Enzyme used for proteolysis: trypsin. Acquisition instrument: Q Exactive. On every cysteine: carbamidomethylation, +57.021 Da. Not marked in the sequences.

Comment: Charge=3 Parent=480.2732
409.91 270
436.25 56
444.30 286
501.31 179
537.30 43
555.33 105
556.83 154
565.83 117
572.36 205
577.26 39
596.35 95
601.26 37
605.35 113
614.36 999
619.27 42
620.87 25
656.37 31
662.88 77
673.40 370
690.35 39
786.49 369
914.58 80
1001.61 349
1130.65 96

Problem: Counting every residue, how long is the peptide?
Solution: 13 residues in total.

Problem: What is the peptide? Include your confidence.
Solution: NPPESKLTQLGVR
How sure: 99%

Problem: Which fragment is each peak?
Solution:
444.30 → y_4
572.36 → y_5 +Q
673.40 → y_6 +T
786.49 → y_7 +L
914.58 → y_8 +K
1001.61 → y_9 +S
501.31 → y_9 2+
1130.65 → y_10 +E
565.83 → y_10 2+
614.36 → y_11 2+ +P
409.91 → y_11 3+
662.88 → y_12 2+ +P
555.33 → y_5-NH3
656.37 → y_6-NH3
556.83 → y_10-H2O 2+
605.35 → y_11-H2O 2+